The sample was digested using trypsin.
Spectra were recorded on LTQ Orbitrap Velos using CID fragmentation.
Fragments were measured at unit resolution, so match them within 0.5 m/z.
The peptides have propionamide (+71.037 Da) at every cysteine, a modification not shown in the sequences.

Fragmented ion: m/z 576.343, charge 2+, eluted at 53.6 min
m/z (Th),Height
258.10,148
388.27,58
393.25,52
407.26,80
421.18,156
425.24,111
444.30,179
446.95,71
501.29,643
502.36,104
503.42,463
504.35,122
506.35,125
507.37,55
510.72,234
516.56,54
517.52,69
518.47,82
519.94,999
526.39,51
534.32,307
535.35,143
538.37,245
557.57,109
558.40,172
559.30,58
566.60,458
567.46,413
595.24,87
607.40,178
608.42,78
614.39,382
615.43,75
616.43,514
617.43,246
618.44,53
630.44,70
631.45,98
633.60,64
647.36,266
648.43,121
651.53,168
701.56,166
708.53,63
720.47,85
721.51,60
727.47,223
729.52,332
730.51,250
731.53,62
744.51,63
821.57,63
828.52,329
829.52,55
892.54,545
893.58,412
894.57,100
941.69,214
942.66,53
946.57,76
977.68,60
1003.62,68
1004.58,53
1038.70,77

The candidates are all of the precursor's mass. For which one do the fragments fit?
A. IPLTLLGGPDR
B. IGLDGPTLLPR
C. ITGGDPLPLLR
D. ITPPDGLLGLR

A
b and y ions matched: 13 for A, 3 for B, 5 for C and 4 for D.

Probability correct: 99%
Fragment ions: 407.26 b4-H2O; 425.24 b4; 444.30 y4; 501.29 y5; 502.36 y5+i; 519.94 y10²⁺; 538.37 b5; 614.39 y6; 615.43 y6+i; 633.60 b6-H2O; 651.53 b6; 708.53 b7; 727.47 y7; 828.52 y8; 829.52 y8+i; 941.69 y9; 942.66 y9+i; 977.68 b10; 1038.70 y10